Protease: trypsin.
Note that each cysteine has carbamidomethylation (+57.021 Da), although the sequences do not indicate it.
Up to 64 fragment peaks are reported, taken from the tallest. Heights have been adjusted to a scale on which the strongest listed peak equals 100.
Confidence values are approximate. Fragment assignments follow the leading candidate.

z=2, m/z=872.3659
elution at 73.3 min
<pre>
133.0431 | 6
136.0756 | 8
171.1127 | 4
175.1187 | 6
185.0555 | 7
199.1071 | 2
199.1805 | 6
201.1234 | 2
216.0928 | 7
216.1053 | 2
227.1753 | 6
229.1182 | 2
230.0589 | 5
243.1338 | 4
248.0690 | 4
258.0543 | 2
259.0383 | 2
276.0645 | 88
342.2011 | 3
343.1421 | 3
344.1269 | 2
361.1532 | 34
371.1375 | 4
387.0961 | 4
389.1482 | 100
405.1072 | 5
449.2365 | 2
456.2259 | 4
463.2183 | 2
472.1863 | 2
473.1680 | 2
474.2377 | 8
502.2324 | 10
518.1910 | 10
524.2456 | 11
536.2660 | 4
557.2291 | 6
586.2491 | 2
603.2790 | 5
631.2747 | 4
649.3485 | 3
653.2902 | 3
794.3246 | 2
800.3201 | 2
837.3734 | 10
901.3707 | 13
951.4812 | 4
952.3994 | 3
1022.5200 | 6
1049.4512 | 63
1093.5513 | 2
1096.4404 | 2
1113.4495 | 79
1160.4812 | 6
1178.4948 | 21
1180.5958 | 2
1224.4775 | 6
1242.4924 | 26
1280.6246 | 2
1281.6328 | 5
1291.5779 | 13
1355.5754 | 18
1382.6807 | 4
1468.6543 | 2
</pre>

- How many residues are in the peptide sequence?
  14 amino acid residues.

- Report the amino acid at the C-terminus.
  R, arginine.

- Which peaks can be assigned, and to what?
  133.0431: a1, 136.0756: immonium Y, 175.1187: y1, 199.1805: int IL-CO, 201.1234: int DI-CO, 227.1753: int IL, 229.1182: int DI, 243.1338: int LE, 248.0690: a2, 258.0543: b2-H2O, 276.0645: b2, 342.2011: int DIL, 361.1532: a3, 371.1375: b3-H2O, 389.1482: b3, 474.2377: a4, 502.2324: b4, 524.2456: y4, 557.2291: y9++, 603.2790: a5, 631.2747: b5, 653.2902: y5, 800.3201: y6, 837.3734: y7-CH4SO, 901.3707: y7, 952.3994: y8-CH4SO, 1049.4512: y9-CH4SO, 1113.4495: y9, 1178.4948: y10-CH4SO, 1224.4775: y10-H2O, 1242.4924: y10, 1291.5779: y11-CH4SO, 1355.5754: y11, 1468.6543: y12

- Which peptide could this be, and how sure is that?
  CDILEPDTM(ox)Q(deam)GYER - confident

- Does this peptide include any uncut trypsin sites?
  Zero.

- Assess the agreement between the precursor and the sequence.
  Calculation gives m/z 872.3637, hence an error of +2.6 ppm.